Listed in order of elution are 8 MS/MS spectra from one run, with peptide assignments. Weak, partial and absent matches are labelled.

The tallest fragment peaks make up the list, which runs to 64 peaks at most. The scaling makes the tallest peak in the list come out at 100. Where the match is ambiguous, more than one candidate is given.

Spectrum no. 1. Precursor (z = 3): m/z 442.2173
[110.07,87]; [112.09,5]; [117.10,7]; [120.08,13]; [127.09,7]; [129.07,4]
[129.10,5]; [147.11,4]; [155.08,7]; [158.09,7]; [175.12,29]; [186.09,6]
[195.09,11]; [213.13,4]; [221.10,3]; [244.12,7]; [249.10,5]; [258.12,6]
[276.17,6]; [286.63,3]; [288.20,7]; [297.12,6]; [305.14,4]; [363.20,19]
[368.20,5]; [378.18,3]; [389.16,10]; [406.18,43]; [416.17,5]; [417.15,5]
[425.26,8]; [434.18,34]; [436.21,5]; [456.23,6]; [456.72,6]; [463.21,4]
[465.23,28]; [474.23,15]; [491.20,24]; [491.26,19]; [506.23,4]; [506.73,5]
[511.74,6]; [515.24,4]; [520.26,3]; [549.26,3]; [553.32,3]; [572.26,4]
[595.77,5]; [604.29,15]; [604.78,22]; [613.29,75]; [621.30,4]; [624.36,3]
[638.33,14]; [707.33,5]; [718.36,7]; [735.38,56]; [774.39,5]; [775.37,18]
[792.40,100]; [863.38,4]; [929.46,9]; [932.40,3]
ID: VQGQ(-17.03)HGPFQSTR (confidence 65%); alternatively VQ(-17.03)GQHGPFQSTR (confidence 10%)
Peak annotations (top candidate): 110.07 (Imm-H); 112.09 (Imm-R-NH3); 120.08 (Imm-F); 127.09 (internal GP-CO); 155.08 (internal GP); 158.09 (y1-NH3); 175.12 (y1); 186.09 (internal QG); 195.09 (internal HG); 221.10 (internal Q(-17.03)H-CO); 249.10 (internal Q(-17.03)H); 258.12 (b5-H2O²⁺); 276.17 (y2); 286.63 (b6-H2O²⁺); 297.12 (internal QGQ(-17.03)); 363.20 (y3); 368.20 (y6²⁺); 378.18 (b4-H2O); 434.18 (internal QGQ(-17.03)H); 436.21 (p-H2O³⁺); 456.23 (y8-H2O²⁺); 456.72 (y8-NH3²⁺); 465.23 (y8²⁺); 474.23 (y4-NH3); 491.26 (y4); 511.74 (y9-H2O²⁺); 549.26 (y10²⁺); 572.26 (b6-H2O); 604.29 (y11-H2O²⁺); 604.78 (y11-NH3²⁺); 613.29 (y11²⁺); 621.30 (y5-NH3); 638.33 (y5); 735.38 (y6); 774.39 (y7-H2O); 775.37 (y7-NH3); 792.40 (y7); 929.46 (y8)

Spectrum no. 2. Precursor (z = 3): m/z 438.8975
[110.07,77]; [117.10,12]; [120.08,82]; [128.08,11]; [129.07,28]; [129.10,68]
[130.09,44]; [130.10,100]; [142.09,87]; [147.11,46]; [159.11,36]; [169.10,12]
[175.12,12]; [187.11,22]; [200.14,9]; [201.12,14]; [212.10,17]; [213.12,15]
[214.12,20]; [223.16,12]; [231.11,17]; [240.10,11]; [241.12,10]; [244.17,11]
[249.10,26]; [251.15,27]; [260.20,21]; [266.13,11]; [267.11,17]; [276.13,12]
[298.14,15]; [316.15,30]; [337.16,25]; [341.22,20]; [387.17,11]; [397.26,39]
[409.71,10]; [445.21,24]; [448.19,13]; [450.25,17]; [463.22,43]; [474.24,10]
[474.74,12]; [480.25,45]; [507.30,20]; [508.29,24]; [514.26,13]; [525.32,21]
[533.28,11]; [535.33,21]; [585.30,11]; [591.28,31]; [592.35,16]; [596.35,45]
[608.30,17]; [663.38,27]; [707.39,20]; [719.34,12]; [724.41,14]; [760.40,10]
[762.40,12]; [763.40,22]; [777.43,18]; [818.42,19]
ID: K(+58.01)EFQQAQHLK (confidence 70%)
Peak annotations: 110.07 (Imm-H); 120.08 (Imm-F); 129.10 (y1-H2O); 130.09 (y1-NH3); 147.11 (y1); 159.11 (a1); 260.20 (y2); 298.14 (b2-H2O); 316.15 (b2); 337.16 (internal AQH); 397.26 (y3); 445.21 (b3-H2O); 450.25 (internal AQHL); 463.22 (b3); 507.30 (y4-H2O); 508.29 (y4-NH3); 525.32 (y4); 591.28 (b4); 596.35 (y5); 707.39 (y6-NH3); 719.34 (b5); 724.41 (y6)

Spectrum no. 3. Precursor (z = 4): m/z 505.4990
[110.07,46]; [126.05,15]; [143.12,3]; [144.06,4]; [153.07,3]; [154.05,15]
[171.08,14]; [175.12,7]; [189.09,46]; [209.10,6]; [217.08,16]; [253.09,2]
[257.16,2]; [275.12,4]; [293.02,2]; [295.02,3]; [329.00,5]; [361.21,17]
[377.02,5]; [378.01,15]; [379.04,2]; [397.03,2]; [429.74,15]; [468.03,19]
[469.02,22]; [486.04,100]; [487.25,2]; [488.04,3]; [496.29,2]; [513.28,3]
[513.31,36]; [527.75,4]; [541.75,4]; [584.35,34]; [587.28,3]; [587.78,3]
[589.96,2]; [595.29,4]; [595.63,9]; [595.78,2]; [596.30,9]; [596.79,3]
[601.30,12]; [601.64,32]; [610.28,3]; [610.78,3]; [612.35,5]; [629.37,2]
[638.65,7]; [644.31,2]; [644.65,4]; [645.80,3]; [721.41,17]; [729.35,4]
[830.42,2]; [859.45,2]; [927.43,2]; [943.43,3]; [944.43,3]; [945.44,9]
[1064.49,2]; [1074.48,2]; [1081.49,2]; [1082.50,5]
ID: SEGGRIEVW(+31.99)DHHAPQLR (confidence 85%)
Calculated monoisotopic mass: 2017.9718 Da; Precursor error: -2.4 ppm; Share of listed intensity explained: 47%
Peak annotations: 110.07 (Imm-H); 175.12 (y1); 189.09 (a2); 209.10 (internal HA); 217.08 (b2); 253.09 (internal DH); 257.16 (y4²⁺); 275.12 (internal HH); 361.21 (y6²⁺); 429.74 (y7²⁺); 487.25 (y8²⁺); 496.29 (y4-NH3); 513.31 (y4); 584.35 (y5); 587.28 (y9-H2O²⁺); 587.78 (y9-NH3²⁺); 601.64 (y15³⁺); 644.65 (y16³⁺); 721.41 (y6); 729.35 (b7)

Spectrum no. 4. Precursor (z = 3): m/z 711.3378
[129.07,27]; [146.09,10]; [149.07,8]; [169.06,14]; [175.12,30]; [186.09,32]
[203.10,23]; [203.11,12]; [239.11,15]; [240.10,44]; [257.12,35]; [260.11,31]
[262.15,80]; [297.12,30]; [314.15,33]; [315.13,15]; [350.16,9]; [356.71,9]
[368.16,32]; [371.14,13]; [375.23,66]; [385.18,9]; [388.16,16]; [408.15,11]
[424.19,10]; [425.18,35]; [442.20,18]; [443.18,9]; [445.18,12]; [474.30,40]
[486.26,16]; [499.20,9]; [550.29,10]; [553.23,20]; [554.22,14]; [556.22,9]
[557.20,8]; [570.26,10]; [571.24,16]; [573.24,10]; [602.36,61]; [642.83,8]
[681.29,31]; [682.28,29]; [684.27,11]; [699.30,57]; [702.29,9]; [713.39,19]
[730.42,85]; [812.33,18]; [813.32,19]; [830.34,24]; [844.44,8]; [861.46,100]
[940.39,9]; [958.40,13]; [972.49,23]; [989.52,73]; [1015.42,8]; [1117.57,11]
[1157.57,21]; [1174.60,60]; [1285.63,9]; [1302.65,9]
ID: QQQGQ(+0.98)QMQGQQMQQVISR (confidence 90%); alternatively QQQGQQ(+0.98)MQGQQMQQVISR (confidence 10%)
Calculated monoisotopic mass: 2130.9899 Da; Precursor error: +0.8 ppm; Share of listed intensity explained: 86%
Peak annotations (top candidate): 175.12 (y1); 186.09 (internal QG); 239.11 (b2-H2O); 240.10 (b2-NH3); 257.12 (b2); 260.11 (internal QM); 262.15 (y2); 314.15 (internal QQG); 315.13 (internal QGQ(+0.98)); 356.71 (y6-H2O²⁺); 368.16 (b3-NH3); 375.23 (y3); 385.18 (b3); 388.16 (internal QMQ); 424.19 (b4-H2O); 425.18 (b4-NH3); 442.20 (b4); 443.18 (internal QQGQ(+0.98)); 445.18 (internal QMQG); 474.30 (y4); 486.26 (y8-H2O²⁺); 550.29 (y9-H2O²⁺); 553.23 (b5-H2O); 554.22 (b5-NH3); 571.24 (b5); 602.36 (y5); 642.83 (y11-H2O²⁺); 681.29 (b6-H2O); 682.28 (b6-NH3); 699.30 (b6); 713.39 (y6-NH3); 730.42 (y6); 812.33 (b7-H2O); 813.32 (b7-NH3); 830.34 (b7); 844.44 (y7-NH3); 861.46 (y7); 940.39 (b8-H2O); 958.40 (b8); 972.49 (y8-NH3); 989.52 (y8); 1015.42 (b9); 1117.57 (y9); 1157.57 (y10-NH3); 1174.60 (y10); 1285.63 (y11-NH3); 1302.65 (y11)

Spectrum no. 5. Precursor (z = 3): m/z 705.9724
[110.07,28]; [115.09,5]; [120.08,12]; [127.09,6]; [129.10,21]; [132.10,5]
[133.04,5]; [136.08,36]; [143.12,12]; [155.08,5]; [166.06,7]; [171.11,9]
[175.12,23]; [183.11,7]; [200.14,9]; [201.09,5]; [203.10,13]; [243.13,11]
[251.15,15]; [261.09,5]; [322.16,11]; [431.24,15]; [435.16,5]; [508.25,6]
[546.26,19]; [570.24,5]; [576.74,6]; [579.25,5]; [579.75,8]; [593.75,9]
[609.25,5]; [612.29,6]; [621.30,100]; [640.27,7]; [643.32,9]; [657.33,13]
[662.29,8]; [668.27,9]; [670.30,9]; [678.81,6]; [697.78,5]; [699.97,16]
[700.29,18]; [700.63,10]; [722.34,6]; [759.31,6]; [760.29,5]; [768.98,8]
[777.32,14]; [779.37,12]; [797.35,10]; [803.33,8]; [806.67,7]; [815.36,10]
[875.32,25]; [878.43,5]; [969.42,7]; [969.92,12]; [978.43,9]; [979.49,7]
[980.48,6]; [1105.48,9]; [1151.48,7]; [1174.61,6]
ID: LHENIDDPERSDFFSTR, carrying a calcium ion in place of two protons (+37.947 Da) at an undetermined site (confidence 35%)
Peak annotations: 110.07 (Imm-H); 120.08 (Imm-F); 175.12 (y1); 251.15 (b2); 508.25 (y8²⁺); 612.29 (y10-H2O²⁺); 621.30 (y10²⁺); 657.33 (y5); 668.27 (y16³⁺); 697.78 (y11²⁺); 699.97 (p-H2O³⁺); 700.29 (p-NH3³⁺); 722.34 (b6); 803.33 (y13-NH3²⁺); 875.32 (b7)

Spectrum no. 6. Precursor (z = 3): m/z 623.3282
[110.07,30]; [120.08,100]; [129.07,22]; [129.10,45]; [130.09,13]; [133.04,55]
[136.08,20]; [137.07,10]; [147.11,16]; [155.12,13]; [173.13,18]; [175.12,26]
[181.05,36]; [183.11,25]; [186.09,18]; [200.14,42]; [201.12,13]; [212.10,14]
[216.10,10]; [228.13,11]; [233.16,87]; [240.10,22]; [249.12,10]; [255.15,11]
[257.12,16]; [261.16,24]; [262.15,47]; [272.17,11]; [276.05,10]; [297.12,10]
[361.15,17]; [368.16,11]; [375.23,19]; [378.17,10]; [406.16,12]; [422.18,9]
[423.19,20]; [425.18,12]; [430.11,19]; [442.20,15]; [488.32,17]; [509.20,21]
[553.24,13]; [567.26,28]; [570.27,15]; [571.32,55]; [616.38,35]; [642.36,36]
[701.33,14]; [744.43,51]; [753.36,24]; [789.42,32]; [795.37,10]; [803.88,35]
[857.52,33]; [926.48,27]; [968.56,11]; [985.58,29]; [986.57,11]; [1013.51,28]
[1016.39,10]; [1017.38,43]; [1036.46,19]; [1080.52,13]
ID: unassigned

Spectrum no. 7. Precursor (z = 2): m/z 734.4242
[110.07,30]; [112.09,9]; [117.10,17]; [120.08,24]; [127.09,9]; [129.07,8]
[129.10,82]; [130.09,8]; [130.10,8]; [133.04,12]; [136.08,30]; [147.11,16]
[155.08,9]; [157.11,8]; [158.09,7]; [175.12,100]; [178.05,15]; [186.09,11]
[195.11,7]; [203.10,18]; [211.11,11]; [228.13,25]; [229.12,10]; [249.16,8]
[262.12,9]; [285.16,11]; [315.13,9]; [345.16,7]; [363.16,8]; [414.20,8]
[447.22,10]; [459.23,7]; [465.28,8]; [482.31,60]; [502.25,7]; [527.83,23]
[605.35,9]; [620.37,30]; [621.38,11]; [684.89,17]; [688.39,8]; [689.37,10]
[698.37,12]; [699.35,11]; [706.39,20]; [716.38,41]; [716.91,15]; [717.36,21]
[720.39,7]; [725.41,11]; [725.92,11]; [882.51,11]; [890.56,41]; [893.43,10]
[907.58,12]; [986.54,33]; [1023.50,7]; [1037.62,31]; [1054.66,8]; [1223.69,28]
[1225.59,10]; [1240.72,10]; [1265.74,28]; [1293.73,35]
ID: VQGQ(+0.98)FGVIRPPLR (confidence 99%)
Calculated monoisotopic mass: 1466.8358 Da; Precursor error: -1.3 ppm; Share of listed intensity explained: 56%
Peak annotations: 112.09 (Imm-R-NH3); 120.08 (Imm-F); 157.11 (y1-H2O); 158.09 (y1-NH3); 175.12 (y1); 186.09 (internal QG); 195.11 (internal PP); 211.11 (b2-NH3); 228.13 (b2); 285.16 (b3); 315.13 (internal QGQ(+0.98)); 414.20 (b4); 465.28 (y4-NH3); 482.31 (y4); 527.83 (y9²⁺); 621.38 (y5-NH3); 684.89 (y12²⁺); 689.37 (a7); 699.35 (b7-H2O); 717.36 (b7); 725.41 (p-H2O²⁺); 725.92 (p-NH3²⁺); 890.56 (y8-NH3); 907.58 (y8); 986.54 (b9); 1037.62 (y9-NH3); 1054.66 (y9); 1223.69 (y11-NH3); 1240.72 (y11); 1265.74 (a12); 1293.73 (b12)

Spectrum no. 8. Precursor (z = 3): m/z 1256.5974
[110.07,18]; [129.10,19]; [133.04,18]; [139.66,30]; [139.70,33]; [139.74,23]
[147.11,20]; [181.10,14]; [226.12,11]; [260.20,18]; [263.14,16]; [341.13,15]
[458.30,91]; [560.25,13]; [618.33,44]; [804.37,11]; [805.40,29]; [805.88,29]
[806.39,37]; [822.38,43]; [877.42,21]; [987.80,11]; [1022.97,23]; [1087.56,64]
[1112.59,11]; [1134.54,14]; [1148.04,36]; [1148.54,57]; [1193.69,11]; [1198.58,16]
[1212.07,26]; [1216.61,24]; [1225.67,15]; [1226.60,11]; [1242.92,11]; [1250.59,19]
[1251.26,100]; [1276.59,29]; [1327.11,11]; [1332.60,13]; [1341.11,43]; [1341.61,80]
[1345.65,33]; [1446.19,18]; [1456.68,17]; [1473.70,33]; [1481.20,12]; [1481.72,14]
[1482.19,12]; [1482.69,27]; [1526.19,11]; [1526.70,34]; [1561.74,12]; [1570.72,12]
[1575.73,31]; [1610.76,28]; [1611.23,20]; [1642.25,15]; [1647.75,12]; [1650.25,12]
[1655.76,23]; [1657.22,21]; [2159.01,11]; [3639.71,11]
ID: PQSPQ(-17.03)QRPPLLQQC(+57.02)C(+57.02)NELHQEEPLC(+57.02)VC(+57.02)PTLK (confidence 35%); alternatively PQSPQQ(-17.03)RPPLLQQC(+57.02)C(+57.02)NELHQEEPLC(+57.02)VC(+57.02)PTLK (confidence 35%)
Peak annotations (top candidate): 110.07 (Imm-H); 129.10 (y1-H2O); 133.04 (Imm-C(cam)); 147.11 (y1); 226.12 (b2); 260.20 (y2); 458.30 (y4); 618.33 (y5); 805.40 (b7); 805.88 (y13²⁺); 806.39 (y13²⁺ iso1); 877.42 (y7); 1022.97 (b17²⁺); 1087.56 (y9); 1112.59 (b10); 1148.04 (b19²⁺); 1148.54 (b19²⁺ iso1); 1212.07 (b20²⁺); 1216.61 (y10); 1225.67 (b11); 1250.59 (p-H2O³⁺); 1276.59 (b21²⁺); 1332.60 (b22-NH3²⁺); 1341.11 (b22²⁺); 1341.61 (b22²⁺ iso1); 1345.65 (y11); 1446.19 (b24²⁺); 1456.68 (y12-NH3); 1473.70 (y12); 1482.19 (y24²⁺); 1482.69 (y24²⁺ iso1); 1526.19 (b25²⁺); 1526.70 (b25²⁺ iso1); 1575.73 (b26²⁺); 1610.76 (y13); 1655.76 (b27²⁺)

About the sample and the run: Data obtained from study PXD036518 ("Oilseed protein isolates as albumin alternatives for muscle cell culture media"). Sample details: organism: Brassica napus; material: rapeseed protein isolate; extract: alkaline extraction, acid precipitation, soluble at pH 7.2, ultrafiltration 3 kDa. The proteins were cleaved with trypsin. Fragmentation was carried out by HCD, with Orbitrap Exploris 480 as the instrument.